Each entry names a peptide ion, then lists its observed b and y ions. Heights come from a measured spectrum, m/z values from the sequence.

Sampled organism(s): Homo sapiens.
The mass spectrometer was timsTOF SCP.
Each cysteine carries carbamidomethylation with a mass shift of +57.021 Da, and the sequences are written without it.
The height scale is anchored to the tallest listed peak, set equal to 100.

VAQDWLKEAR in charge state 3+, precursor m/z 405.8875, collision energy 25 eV
m/z:246.156 | ab:30 | label:y2
m/z:375.199 | ab:34 | label:y3
m/z:401.732 | ab:100 | label:y6^2
m/z:459.246 | ab:54 | label:y7^2
m/z:503.294 | ab:53 | label:y4
m/z:523.275 | ab:37 | label:y8^2
m/z:558.793 | ab:39 | label:y9^2
m/z:616.378 | ab:48 | label:y5
m/z:713.362 | ab:29 | label:b6
m/z:802.457 | ab:30 | label:y6
m/z:917.484 | ab:36 | label:y7
m/z:1045.542 | ab:30 | label:y8

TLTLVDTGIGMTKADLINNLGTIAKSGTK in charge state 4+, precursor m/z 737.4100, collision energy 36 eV
m/z:316.187 | ab:100 | label:b3
m/z:392.214 | ab:51 | label:y4
m/z:429.271 | ab:25 | label:b4
m/z:520.309 | ab:15 | label:y5
m/z:545.317 | ab:22 | label:y11^2
m/z:591.346 | ab:48 | label:y6
m/z:643.366 | ab:28 | label:b6
m/z:658.880 | ab:92 | label:y13^2
m/z:715.422 | ab:45 | label:y14^2
m/z:744.414 | ab:80 | label:b7
m/z:805.478 | ab:29 | label:y8
m/z:862.499 | ab:40 | label:y9
m/z:988.546 | ab:89 | label:y19^2
m/z:1017.057 | ab:26 | label:y20^2
m/z:1043.067 | ab:87 | label:b20^2
m/z:1210.147 | ab:34 | label:y24^2

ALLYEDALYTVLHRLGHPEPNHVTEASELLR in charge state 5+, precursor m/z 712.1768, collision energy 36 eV
m/z:298.213 | ab:61 | label:b3
m/z:401.287 | ab:18 | label:y3
m/z:617.362 | ab:49 | label:y5
m/z:683.360 | ab:48 | label:y12^2
m/z:688.399 | ab:57 | label:y6
m/z:776.383 | ab:8 | label:b7
m/z:796.407 | ab:100 | label:y14^2
m/z:817.441 | ab:15 | label:y7
m/z:893.448 | ab:19 | label:y16^2
m/z:918.489 | ab:56 | label:y8
m/z:1017.557 | ab:45 | label:y9

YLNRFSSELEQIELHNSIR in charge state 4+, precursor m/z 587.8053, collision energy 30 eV
m/z:245.143 | ab:87 | label:y4^2
m/z:288.203 | ab:46 | label:y2
m/z:313.672 | ab:59 | label:y5^2
m/z:370.214 | ab:94 | label:y6^2
m/z:375.235 | ab:24 | label:y3
m/z:489.278 | ab:47 | label:y4
m/z:491.277 | ab:14 | label:y8^2
m/z:547.299 | ab:65 | label:b4
m/z:555.307 | ab:26 | label:y9^2
m/z:619.828 | ab:65 | label:y10^2
m/z:620.304 | ab:37 | label:b10^2
m/z:626.337 | ab:22 | label:y5
m/z:694.367 | ab:22 | label:b5
m/z:739.421 | ab:60 | label:y6
m/z:781.399 | ab:100 | label:b6
m/z:827.923 | ab:10 | label:y14^2
m/z:868.431 | ab:39 | label:b7
m/z:868.464 | ab:43 | label:y7
m/z:981.548 | ab:52 | label:y8
m/z:997.474 | ab:25 | label:b8